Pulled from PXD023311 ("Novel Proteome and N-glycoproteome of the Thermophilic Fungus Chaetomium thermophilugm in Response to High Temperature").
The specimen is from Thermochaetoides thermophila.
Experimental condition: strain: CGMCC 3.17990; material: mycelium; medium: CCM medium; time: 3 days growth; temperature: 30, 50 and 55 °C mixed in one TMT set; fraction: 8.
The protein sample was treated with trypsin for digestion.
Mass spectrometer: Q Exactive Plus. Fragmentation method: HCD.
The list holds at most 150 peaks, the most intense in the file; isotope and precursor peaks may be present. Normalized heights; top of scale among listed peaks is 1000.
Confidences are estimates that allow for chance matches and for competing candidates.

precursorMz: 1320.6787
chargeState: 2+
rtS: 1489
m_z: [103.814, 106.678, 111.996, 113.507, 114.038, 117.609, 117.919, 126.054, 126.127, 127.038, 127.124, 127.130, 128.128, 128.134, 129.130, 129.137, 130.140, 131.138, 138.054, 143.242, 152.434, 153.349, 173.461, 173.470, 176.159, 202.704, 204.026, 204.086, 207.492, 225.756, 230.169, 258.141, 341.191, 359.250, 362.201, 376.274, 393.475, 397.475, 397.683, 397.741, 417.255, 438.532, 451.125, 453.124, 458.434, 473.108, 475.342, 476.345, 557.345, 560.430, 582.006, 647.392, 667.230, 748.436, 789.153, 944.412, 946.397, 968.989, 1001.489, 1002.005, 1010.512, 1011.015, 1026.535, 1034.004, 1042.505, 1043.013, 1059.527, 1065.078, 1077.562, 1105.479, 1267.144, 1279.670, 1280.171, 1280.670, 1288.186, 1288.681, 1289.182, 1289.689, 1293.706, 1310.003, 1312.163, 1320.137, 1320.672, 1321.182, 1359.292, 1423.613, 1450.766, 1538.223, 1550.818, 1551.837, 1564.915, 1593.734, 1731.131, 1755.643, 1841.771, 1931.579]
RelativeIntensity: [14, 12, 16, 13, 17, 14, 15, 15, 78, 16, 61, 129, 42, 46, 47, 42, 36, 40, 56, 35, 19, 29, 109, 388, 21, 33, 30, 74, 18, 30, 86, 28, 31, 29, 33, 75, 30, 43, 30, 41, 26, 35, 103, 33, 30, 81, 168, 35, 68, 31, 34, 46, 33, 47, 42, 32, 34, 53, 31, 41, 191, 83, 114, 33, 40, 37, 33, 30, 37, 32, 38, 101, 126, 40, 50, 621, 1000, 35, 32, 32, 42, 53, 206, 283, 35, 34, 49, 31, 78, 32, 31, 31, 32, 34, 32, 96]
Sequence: [+229.1629]-VLDM[+15.9949]RDDGTIVAMTETGDVK[+229.1629]
Chance of being right: 0.90
Mods: a TMT 6/10/11-plex tag on the N-terminus, oxidation on M4 and a TMT 6/10/11-plex tag on K20
Intensity explained: 60%
Cleavages seen: 8 of 19
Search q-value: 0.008
Species: Chaetomium thermophilum
Precursor neutral mass: 2639.343 Da
Order not shown by the fragments: V1-D3, R5-D7, G8-I10, V11-E15, G17-D18
Interpreted peaks:
376.274  y1
475.342  y2
647.392  y4
748.436  y5
1279.670  y10
1550.818  y13
968.989  y16^2+
1042.505  y17^2+
557.345  b3
359.250  y1-NH3
1010.512  y17-CH4SO^2+
1034.004  y17-NH3^2+
1026.535  b7-CH4SO
1288.681  precursor-CH4SO^2+
1312.163  precursor-NH3^2+
1320.672  precursor^2+
230.169  intact tag
126.127  reporter
127.124  reporter
127.130  reporter
128.128  reporter
128.134  reporter
129.130  reporter
129.137  reporter
130.140  reporter
131.138  reporter
476.345  y2 M+1
1011.015  y17-CH4SO^2+ M+1
1043.013  y17^2+ M+1
1280.670  y10 M+1
1289.182  precursor-CH4SO^2+ M+1
1289.689  precursor-CH4SO^2+ M+2
1321.182  precursor^2+ M+1